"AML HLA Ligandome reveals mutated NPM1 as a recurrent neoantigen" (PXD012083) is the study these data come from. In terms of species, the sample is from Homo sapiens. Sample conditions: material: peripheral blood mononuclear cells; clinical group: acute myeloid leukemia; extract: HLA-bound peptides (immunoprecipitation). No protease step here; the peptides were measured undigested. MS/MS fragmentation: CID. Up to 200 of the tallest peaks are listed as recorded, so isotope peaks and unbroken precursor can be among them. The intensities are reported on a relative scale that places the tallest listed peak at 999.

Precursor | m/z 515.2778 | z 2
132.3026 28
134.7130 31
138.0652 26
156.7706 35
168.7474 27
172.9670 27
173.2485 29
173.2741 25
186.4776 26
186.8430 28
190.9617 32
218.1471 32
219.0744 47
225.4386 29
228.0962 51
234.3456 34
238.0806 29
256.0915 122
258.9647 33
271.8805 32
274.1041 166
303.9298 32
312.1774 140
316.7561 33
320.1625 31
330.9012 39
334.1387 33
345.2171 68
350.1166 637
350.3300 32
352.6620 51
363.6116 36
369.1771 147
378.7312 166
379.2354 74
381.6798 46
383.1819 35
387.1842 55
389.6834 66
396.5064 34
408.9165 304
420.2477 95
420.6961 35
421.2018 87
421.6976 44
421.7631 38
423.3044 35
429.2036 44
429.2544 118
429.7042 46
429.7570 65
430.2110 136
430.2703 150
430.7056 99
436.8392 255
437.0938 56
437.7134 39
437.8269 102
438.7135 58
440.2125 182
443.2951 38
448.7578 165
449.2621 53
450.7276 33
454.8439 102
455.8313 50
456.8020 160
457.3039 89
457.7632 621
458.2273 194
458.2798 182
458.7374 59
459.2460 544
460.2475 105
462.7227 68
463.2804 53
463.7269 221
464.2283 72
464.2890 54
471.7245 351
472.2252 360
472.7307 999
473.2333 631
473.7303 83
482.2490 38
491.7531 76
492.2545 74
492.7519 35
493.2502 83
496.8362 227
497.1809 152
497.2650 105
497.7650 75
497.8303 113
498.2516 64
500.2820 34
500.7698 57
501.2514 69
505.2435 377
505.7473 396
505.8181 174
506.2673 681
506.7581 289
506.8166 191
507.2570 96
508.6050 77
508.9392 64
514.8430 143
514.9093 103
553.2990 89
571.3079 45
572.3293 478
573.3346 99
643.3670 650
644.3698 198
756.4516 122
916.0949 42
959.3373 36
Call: DGTLAIFHR 0.99
Modifications: none
Monoisotopic mass: 1028.5403 Da
Precursor mass error: +0.7 ppm
Share of listed intensity explained: 35%
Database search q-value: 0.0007
Order not shown by the fragments: H8-R9
Matched peaks: 312.1774 is y2 +HR | 459.2460 is y3 +F | 572.3293 is y4 +I | 643.3670 is y5 +A | 756.4516 is y6 +L | 378.7312 is y6++ | 429.2544 is y7++ +T | 457.7632 is y8++ +G | 274.1041 is b3 +DGT | 387.1842 is b4 +L | 458.2273 is b5 +A | 571.3079 is b6 +I | 420.2477 is y7-H2O++ | 448.7578 is y8-H2O++ | 256.0915 is b3-H2O | 369.1771 is b4-H2O | 440.2125 is b5-H2O | 553.2990 is b6-H2O | 506.2673 is precursor-H2O++ | 379.2354 is y6++ iso1 | 429.7570 is y7++ iso1 | 449.2621 is y8-H2O++ iso1 | 460.2475 is y3 iso1 | 573.3346 is y4 iso1 | 644.3698 is y5 iso1